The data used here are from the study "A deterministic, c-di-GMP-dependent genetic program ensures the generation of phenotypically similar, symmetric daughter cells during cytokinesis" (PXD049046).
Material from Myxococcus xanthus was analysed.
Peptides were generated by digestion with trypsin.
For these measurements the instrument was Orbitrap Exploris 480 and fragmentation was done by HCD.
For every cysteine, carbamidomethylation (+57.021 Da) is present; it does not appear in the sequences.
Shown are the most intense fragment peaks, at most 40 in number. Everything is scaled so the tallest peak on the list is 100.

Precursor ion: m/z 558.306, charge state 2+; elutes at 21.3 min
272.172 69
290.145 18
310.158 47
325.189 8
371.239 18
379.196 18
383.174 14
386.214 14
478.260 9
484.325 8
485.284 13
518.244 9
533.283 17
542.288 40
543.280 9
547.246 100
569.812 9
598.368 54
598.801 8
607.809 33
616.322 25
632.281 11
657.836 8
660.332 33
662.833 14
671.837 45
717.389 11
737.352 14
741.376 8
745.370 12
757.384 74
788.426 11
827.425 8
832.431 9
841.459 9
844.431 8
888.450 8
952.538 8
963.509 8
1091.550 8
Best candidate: YK(bio)NLVPR (fairly high)
Modified residues: biotinylation on K2 | Molecular formula: C51H82N14O12S | Calculated monoisotopic mass: 1114.5957 Da | Share of listed intensity explained: 23% | Bonds covered: 5 of 6 | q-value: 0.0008
Ions assigned: 272.172 y2, 371.239 y3, 484.325 y4, 598.368 y5, 952.538 y6, 518.244 b2, 632.281 b3, 745.370 b4, 844.431 b5